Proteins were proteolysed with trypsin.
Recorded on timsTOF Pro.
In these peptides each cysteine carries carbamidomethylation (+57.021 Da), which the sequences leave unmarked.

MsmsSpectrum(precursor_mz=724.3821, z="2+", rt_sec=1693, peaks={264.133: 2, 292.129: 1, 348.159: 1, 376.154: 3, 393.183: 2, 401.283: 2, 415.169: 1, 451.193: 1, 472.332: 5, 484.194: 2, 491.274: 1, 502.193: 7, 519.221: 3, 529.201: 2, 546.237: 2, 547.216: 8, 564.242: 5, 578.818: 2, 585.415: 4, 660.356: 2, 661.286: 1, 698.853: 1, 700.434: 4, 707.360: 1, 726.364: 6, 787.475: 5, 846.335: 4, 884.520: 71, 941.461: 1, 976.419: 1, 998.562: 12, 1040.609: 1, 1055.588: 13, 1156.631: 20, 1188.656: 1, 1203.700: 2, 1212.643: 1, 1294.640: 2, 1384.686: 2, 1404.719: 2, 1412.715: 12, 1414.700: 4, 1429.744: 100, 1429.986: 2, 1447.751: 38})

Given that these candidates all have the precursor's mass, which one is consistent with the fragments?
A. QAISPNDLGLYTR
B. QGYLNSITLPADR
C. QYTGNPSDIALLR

C - QYTGNPSDIALLR. Matches among the b and y ions: 1 for A, 1 for B and 16 for C.

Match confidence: 99%
Matched peaks: 401.283 (y(3)+), 472.332 (y(4)+), 585.415 (y(5)+), 700.434 (y(6)+), 787.475 (y(7)+), 884.520 (y(8)+), 998.562 (y(9)+), 1055.588 (y(10)+), 1156.631 (y(11)+), 578.818 (y(11)++), 660.356 (y(12)++), 292.129 (b(2)+), 393.183 (b(3)+), 564.242 (b(5)+), 661.286 (b(6)+), 976.419 (b(9)+), 491.274 (y(9)-NH3++), 376.154 (b(3)-NH3+), 546.237 (b(5)-H2O+), 547.216 (b(5)-NH3+), 846.335 (b(8)-NH3+), 264.133 (a(2)+), 1447.751 (prec+)